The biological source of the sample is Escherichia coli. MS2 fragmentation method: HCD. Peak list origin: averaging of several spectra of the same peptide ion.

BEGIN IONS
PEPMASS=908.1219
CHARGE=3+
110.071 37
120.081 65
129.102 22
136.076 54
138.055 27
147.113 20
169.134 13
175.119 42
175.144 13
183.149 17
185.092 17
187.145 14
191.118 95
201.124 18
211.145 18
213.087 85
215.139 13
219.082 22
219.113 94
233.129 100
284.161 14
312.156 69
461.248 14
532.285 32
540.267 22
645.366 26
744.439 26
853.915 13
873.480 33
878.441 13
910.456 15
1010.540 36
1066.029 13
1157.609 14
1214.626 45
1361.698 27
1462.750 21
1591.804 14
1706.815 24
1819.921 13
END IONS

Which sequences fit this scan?
AFLPYPDVLDETFGFHEVIAQTGR
Estimated confidence: very strong
Next best: nothing close

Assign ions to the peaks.
y1 175.119, y4 461.248, y5 532.285, y6 645.366, y7 744.439, y8 873.480, y9 1010.540, y10 1157.609, y11 1214.626, y13 1462.750, y14 1591.804, y15 1706.815, y15^2+ 853.915, y16^2+ 910.456, y19^2+ 1066.029, b2 219.113, a2 191.118, precursor^2+ 1361.698, internal LP-CO 183.149, internal PD-CO 185.092, internal LP 211.145, internal PD 213.087, internal PDV 312.156, internal PDVLD 540.267, H immonium 110.071, F immonium 120.081, Y immonium 136.076

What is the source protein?
Ribosomal RNA small subunit methyltransferase C (rsmC, P39406), residues 305 to 328.

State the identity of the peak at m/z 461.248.
The ion at m/z 461.248 is y4, corresponding to the last 4 residues (QTGR), charge 1+.

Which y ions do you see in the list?
y1, y4, y5, y6, y7, y8, y9, y10, y11, y13, y14, y15, y16 and y19.

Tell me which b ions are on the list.
b2.